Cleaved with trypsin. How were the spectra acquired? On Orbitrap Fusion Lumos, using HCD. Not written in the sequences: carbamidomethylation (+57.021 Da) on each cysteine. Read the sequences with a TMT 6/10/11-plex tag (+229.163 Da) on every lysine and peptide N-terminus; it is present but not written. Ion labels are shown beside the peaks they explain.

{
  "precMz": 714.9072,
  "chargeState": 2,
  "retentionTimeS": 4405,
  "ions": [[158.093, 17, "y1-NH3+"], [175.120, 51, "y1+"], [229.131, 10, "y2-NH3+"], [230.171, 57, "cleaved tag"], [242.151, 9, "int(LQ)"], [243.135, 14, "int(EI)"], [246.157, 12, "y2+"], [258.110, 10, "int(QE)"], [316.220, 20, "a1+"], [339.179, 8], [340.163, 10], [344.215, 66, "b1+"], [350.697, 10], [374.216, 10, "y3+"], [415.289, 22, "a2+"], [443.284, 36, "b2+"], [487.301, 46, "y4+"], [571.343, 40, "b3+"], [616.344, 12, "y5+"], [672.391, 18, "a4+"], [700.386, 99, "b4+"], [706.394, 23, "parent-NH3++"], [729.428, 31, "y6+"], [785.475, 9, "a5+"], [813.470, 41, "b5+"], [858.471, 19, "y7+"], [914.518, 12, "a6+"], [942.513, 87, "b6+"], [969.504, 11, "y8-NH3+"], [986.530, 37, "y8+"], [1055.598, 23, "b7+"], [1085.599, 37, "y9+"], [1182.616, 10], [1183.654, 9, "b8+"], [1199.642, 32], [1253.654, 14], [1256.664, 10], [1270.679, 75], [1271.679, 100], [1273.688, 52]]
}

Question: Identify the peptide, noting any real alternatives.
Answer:
* NVQEIELQAR, 99%